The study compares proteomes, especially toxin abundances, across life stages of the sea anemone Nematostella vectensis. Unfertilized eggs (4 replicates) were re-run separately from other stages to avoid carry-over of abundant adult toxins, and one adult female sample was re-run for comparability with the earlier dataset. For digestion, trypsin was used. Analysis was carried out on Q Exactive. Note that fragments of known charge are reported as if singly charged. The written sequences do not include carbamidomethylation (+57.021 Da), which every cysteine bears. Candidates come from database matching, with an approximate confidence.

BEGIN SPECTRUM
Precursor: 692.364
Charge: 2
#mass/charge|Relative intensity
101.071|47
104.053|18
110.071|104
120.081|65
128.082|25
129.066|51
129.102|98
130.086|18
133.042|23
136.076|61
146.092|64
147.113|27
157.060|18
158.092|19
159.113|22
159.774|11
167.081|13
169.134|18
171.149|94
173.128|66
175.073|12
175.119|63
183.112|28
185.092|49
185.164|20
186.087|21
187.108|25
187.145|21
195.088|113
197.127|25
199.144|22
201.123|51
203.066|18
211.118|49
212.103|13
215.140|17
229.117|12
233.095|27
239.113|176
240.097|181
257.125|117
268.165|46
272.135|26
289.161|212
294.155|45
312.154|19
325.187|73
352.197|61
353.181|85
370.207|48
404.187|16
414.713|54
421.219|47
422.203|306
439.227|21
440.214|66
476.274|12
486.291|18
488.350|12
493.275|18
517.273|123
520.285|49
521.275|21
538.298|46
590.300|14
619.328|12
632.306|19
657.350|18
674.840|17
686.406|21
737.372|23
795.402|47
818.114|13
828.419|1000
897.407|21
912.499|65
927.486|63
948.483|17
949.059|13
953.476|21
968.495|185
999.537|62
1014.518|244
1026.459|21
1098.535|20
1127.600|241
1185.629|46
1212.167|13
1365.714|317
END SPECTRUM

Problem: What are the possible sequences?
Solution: QQISVPVDIDNR (very high)

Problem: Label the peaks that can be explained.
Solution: 101.071 -> a(1) | 158.092 -> y(1)-17 | 159.113 -> internal SV-28 | 169.134 -> internal VP-28 | 173.128 -> internal IS-28 | 175.119 -> y(1) | 183.112 -> internal IS-18 | 187.108 -> internal SV | 197.127 -> internal VP | 201.123 -> internal IS | 229.117 -> internal DI | 239.113 -> b(2)-18 | 240.097 -> b(2)-17 | 257.125 -> b(2) | 272.135 -> y(2)-17 | 289.161 -> y(2) | 312.154 -> internal PVD | 352.197 -> b(3)-18 | 353.181 -> b(3)-17 | 370.207 -> b(3) | 404.187 -> y(3) | 414.713 -> y(7)^2 | 439.227 -> b(4)-18 | 440.214 -> b(4)-17 | 517.273 -> y(4) | 538.298 -> b(5)-18 | 619.328 -> y(11)-18^2 | 828.419 -> y(7) | 927.486 -> y(8) | 1014.518 -> y(9) | 1127.600 -> y(10)

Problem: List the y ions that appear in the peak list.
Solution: y1, y2, y3, y4, y7, y8, y9 and y10.

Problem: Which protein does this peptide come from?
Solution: T-complex protein 1 subunit gamma (NEMVEDRAFT_v1g237354, A7SLL4), residues 135 to 146.

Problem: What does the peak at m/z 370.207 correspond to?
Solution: Ion: b(3). m/z: 370.207. Corresponds to the first 3 residues (QQI), charge 1+.